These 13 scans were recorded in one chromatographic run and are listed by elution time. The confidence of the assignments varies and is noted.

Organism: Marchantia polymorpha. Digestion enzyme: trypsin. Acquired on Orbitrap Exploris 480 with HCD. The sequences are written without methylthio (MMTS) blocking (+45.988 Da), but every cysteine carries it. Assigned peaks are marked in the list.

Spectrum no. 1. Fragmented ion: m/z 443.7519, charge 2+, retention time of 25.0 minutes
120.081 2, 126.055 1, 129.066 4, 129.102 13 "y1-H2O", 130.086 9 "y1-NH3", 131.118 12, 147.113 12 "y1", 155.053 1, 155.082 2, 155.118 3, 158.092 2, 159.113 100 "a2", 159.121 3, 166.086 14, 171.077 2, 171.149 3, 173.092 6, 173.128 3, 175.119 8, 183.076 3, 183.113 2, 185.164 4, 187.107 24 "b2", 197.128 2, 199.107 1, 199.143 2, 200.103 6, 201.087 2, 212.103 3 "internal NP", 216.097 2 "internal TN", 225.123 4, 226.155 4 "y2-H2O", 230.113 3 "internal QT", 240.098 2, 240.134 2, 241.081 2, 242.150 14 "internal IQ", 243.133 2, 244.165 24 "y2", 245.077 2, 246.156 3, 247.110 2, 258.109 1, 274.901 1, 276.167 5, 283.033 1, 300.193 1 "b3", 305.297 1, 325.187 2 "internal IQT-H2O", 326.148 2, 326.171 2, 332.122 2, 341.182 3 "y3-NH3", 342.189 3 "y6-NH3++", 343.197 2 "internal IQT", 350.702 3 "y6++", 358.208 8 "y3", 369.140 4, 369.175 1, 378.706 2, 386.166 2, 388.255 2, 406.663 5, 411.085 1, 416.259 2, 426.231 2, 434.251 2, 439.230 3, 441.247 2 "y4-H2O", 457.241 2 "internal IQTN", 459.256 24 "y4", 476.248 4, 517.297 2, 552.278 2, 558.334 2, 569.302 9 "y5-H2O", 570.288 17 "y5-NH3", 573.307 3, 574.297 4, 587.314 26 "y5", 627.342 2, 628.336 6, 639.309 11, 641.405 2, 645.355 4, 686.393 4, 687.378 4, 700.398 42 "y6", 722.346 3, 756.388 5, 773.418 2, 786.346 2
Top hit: SVIQTNPK (prob. 95%)
PTMs: none
Chemical formula: C38H67N11O13
Calculated monoisotopic mass: 885.4920 Da
Mass error: -3.1 ppm
Matched intensity: 63%
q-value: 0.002
Observed mass: 885.489 Da
Order taken from the database: S1-V2

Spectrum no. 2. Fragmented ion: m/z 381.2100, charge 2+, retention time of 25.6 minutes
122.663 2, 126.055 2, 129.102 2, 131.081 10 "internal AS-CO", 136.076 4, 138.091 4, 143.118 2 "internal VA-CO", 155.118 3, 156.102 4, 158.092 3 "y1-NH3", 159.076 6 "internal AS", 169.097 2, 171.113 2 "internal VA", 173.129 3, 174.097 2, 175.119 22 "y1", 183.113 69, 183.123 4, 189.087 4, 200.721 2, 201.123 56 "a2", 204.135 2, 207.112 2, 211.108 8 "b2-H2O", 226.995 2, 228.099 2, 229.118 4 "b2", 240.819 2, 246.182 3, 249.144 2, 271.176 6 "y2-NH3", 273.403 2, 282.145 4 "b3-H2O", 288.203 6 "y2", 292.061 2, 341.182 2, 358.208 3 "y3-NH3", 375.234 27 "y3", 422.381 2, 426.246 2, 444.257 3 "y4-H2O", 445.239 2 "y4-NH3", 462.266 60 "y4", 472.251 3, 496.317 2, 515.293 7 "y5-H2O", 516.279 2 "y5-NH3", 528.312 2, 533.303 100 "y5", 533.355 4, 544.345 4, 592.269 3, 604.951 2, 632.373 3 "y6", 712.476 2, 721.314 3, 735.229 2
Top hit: EVASSLR (prob. 98%)
PTMs: none
Chemical formula: C31H56N10O12
Calculated monoisotopic mass: 760.4079 Da
Mass error: -3.2 ppm
Matched intensity: 68%
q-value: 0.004
Observed mass: 760.405 Da
Order taken from the database: none

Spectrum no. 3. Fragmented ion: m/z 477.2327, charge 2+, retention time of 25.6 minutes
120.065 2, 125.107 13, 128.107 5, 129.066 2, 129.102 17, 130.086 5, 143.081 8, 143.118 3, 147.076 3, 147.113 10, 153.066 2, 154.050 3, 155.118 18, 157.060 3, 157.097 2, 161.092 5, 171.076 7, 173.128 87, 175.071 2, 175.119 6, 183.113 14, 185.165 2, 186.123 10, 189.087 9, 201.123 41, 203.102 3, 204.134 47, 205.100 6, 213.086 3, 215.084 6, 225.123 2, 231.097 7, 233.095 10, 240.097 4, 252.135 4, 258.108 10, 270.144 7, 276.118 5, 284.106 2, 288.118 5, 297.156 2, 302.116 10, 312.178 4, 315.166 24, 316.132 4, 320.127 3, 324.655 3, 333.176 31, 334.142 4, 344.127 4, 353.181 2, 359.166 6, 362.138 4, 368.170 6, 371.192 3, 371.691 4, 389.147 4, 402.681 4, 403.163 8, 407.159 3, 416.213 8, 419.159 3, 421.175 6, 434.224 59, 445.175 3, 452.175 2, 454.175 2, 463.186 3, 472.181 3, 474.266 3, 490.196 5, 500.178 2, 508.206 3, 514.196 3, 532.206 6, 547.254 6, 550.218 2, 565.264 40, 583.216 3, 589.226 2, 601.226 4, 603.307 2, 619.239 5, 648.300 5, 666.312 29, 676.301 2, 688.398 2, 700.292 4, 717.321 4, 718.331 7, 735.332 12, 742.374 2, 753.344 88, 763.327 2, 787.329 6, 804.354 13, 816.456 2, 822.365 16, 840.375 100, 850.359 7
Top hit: not identified
Observed mass: 952.451 Da

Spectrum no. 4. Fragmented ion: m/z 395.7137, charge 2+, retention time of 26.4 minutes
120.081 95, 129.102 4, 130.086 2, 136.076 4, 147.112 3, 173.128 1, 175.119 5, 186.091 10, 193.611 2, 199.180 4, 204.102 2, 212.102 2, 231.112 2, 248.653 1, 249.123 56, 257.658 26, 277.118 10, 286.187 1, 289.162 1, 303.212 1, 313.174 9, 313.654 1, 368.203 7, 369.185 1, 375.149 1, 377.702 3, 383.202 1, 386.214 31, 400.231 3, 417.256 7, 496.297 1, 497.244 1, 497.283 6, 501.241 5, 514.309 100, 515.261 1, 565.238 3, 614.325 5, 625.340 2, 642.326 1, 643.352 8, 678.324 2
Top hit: no confident match
Observed mass: 789.413 Da

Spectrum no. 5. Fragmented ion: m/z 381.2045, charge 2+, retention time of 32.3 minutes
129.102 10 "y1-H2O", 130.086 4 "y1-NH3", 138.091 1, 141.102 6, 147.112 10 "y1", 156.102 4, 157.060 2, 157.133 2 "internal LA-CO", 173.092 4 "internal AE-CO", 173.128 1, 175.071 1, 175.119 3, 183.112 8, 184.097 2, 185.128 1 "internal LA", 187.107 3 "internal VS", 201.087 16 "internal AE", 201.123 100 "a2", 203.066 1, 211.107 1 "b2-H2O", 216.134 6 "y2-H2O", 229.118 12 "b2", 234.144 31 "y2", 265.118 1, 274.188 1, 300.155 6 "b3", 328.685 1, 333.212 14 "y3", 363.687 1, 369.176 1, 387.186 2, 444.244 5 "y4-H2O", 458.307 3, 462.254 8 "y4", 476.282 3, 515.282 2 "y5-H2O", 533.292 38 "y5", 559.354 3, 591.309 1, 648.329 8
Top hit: DLAEVSK (prob. 85%)
PTMs: none
Chemical formula: C32H56N8O13
Calculated monoisotopic mass: 760.3967 Da
Mass error: -2.9 ppm
Matched intensity: 83%
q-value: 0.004
Observed mass: 760.394 Da
Order taken from the database: D1-L2
Probable second peptide in the scan: IGDTSLR, 2+, precursor 381.21. Ions: y1 175.119, b4 387.186, y4 476.282, y5 591.309, y6 648.329

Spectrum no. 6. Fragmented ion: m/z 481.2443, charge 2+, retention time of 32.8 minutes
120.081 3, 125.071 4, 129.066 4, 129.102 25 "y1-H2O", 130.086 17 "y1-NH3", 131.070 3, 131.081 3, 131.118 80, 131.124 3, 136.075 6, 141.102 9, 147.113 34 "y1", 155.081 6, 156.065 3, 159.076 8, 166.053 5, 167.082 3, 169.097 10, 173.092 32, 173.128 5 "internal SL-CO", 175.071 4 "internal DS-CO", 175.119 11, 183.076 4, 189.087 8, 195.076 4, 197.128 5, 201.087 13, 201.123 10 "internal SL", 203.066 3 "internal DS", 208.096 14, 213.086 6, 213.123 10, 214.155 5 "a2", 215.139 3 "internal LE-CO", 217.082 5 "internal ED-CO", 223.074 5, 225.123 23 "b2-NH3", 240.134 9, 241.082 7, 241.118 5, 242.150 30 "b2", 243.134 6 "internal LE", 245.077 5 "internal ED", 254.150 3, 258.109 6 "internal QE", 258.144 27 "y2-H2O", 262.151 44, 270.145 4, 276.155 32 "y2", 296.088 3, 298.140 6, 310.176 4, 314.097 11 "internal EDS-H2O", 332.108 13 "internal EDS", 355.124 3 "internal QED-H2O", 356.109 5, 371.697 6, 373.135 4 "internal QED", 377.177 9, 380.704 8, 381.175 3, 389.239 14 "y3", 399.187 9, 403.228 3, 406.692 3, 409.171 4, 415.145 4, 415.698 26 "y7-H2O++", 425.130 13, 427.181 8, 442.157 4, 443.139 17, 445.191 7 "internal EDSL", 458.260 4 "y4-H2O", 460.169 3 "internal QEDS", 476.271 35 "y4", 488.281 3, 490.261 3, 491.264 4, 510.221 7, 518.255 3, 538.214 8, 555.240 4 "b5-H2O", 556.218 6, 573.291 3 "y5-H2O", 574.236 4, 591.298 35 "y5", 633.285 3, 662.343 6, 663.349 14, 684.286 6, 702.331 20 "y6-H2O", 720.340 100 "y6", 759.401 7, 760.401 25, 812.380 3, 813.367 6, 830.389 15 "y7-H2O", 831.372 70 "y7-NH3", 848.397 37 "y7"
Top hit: LQEDSLEK (prob. 99%)
PTMs: none
Chemical formula: C40H68N10O17
Calculated monoisotopic mass: 960.4764 Da
Mass error: -2.4 ppm
Matched intensity: 54%
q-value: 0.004
Observed mass: 960.474 Da
Order taken from the database: none

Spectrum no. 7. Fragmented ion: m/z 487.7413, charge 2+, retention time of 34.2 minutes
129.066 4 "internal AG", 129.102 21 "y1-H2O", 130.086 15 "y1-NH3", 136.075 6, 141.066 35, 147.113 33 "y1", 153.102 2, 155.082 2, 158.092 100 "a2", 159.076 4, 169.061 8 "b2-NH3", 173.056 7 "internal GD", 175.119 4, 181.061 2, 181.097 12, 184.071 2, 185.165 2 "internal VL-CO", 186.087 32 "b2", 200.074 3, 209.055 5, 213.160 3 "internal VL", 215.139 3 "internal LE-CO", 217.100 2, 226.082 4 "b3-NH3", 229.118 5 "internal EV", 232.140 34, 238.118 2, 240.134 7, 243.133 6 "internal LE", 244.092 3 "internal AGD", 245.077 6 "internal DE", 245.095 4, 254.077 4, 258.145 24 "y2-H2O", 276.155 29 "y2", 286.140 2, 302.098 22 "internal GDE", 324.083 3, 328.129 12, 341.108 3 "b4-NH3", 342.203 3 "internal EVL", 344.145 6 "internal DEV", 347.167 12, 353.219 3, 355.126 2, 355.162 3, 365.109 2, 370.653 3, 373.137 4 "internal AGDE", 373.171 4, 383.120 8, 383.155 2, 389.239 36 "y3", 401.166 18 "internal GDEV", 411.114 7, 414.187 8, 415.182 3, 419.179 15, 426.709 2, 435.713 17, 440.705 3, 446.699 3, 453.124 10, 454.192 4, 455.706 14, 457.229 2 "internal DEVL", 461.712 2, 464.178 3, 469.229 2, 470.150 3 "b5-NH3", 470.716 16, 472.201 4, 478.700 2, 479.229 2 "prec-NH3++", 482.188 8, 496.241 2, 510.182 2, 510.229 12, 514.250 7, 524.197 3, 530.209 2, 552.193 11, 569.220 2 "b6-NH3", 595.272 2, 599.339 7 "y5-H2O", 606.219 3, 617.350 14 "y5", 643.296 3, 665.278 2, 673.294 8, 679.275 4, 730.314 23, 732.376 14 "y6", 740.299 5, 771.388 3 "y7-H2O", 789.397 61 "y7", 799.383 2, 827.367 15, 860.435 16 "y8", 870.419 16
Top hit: NAGDEVLEK (prob. 99%)
PTMs: none
Chemical formula: C40H67N11O17
Calculated monoisotopic mass: 973.4716 Da
Mass error: -3.7 ppm
Matched intensity: 54%
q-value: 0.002
Observed mass: 973.468 Da
Order taken from the database: E5-V6
Probable second peptide in the scan: M(+15.99)PGYYDGR, 2+, precursor 487.70. Ions: y1 175.119, y2 232.140, b2 245.095, y3 347.167, y4 510.229, y5 673.294, y6 730.314, y7 827.367

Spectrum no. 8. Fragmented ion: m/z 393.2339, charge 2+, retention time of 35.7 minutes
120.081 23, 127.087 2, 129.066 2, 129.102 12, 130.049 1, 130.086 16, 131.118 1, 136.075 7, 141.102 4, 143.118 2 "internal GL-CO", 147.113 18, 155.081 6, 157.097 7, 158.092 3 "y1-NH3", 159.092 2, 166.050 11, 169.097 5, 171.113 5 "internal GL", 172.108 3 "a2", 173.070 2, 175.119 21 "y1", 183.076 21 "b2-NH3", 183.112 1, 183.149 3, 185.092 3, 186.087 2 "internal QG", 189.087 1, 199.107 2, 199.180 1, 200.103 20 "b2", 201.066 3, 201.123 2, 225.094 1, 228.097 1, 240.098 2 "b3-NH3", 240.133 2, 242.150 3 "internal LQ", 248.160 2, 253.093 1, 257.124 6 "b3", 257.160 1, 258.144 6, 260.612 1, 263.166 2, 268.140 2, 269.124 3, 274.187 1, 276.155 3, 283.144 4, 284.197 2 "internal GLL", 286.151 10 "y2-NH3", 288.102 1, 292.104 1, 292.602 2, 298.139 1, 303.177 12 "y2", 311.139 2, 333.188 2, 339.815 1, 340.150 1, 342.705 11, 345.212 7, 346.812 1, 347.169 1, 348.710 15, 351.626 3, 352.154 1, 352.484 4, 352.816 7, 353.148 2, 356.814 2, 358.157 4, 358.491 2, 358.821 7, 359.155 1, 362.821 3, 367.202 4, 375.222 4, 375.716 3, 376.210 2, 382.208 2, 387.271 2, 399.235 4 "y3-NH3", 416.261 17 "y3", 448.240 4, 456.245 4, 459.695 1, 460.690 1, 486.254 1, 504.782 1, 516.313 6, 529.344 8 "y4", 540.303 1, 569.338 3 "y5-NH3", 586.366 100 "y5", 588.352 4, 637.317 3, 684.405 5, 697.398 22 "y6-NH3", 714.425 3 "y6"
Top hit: AQGLLQR (prob. 95%)
PTMs: none
Chemical formula: C33H60N12O10
Calculated monoisotopic mass: 784.4555 Da
Mass error: -2.9 ppm
Matched intensity: 47%
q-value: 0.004
Observed mass: 784.453 Da
Order taken from the database: none

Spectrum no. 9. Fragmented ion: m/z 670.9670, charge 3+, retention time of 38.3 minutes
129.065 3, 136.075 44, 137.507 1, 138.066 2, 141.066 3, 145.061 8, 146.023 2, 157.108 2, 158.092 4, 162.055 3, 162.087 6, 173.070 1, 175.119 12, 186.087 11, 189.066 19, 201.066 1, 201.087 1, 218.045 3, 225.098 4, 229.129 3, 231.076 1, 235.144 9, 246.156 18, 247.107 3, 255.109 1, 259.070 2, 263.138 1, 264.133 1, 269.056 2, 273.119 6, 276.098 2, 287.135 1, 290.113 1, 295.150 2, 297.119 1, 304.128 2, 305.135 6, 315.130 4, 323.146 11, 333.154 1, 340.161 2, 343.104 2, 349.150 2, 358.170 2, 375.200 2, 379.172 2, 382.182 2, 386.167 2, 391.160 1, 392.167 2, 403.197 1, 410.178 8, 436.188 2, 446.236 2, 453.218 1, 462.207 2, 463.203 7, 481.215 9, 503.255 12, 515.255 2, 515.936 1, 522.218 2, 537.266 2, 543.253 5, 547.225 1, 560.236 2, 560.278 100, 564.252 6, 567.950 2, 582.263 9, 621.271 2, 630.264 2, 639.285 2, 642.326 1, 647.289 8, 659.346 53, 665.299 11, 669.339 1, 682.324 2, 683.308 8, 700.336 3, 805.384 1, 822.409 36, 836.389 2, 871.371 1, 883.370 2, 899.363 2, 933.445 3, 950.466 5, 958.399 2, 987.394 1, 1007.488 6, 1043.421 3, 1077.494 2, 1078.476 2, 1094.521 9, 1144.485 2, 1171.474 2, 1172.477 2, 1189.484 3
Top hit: no confident match
Observed mass: 2009.879 Da

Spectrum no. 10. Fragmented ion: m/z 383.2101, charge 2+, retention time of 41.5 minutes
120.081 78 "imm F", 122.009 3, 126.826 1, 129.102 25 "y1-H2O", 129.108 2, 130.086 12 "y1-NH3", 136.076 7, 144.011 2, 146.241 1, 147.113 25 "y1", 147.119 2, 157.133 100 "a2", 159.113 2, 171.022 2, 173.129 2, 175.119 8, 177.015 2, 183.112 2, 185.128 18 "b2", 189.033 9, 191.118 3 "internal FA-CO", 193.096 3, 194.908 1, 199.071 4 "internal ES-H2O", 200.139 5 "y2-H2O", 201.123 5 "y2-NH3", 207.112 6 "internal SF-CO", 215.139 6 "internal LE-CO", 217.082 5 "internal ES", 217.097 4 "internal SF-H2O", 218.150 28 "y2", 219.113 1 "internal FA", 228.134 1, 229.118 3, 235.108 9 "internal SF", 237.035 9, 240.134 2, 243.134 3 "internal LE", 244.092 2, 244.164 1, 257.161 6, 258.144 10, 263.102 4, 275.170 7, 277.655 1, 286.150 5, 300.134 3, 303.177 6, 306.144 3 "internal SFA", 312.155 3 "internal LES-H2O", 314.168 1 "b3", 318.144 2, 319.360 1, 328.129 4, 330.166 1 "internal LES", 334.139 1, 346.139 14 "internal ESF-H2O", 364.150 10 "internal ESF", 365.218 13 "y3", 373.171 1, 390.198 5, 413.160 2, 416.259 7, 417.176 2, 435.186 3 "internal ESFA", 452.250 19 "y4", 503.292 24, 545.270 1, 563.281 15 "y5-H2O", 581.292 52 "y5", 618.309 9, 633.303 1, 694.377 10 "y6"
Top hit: ALESFAK (prob. 95%)
PTMs: none
Chemical formula: C35H56N8O11
Calculated monoisotopic mass: 764.4069 Da
Mass error: -1.6 ppm
Matched intensity: 74%
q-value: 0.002
Observed mass: 764.406 Da
Order taken from the database: none

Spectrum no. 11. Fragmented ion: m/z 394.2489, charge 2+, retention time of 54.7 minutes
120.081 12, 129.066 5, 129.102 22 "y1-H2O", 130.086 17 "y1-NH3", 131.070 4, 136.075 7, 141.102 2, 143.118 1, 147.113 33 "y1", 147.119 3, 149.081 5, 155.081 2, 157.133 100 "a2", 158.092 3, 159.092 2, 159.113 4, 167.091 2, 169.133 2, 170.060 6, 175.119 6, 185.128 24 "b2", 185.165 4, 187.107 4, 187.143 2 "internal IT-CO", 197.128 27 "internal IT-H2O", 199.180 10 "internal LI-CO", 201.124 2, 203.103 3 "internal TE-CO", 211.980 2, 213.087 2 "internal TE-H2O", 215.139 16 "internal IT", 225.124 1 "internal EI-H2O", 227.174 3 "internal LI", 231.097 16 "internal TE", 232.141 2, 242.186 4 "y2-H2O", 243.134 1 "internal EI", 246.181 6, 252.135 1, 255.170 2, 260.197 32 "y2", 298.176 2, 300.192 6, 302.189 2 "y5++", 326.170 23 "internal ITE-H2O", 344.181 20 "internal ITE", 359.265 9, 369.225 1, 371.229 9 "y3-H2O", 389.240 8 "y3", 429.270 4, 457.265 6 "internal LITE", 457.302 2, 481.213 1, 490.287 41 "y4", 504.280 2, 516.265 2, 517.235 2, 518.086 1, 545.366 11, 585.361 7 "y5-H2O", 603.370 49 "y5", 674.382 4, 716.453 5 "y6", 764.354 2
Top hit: ALITEIK (prob. 95%)
PTMs: none
Chemical formula: C36H66N8O11
Calculated monoisotopic mass: 786.4851 Da
Mass error: -2.4 ppm
Matched intensity: 78%
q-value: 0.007
Observed mass: 786.483 Da
Order taken from the database: none

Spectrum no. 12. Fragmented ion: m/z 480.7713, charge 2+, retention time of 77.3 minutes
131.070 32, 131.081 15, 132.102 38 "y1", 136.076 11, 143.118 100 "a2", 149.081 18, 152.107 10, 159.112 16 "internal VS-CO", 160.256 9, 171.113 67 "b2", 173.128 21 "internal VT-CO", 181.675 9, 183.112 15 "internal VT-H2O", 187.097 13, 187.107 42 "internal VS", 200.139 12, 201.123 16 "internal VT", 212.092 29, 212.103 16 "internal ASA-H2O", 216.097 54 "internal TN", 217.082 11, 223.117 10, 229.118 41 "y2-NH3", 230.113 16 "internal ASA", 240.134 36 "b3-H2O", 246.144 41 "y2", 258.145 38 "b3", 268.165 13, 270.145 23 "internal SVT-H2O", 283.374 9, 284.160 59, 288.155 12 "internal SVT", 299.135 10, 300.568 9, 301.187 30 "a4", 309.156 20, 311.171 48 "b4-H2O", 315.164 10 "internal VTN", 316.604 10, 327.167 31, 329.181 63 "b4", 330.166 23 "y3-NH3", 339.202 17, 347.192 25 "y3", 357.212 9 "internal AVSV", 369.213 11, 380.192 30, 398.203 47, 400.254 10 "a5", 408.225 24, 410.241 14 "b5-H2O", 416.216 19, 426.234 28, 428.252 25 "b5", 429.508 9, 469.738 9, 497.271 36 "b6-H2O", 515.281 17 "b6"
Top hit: VASAVSVTNL (prob. 98%)
PTMs: none
Chemical formula: C41H73N11O15
Calculated monoisotopic mass: 959.5288 Da
Mass error: -0.7 ppm
Matched intensity: 63%
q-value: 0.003
Observed mass: 959.528 Da
Order taken from the database: V1-A2

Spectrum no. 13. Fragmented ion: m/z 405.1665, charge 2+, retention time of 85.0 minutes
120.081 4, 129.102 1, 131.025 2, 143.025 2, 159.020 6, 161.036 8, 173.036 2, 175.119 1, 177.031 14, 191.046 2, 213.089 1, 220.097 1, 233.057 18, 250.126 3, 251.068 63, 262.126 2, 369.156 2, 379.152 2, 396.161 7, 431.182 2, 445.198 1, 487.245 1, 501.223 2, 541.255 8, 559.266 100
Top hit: none found
Observed mass: 808.318 Da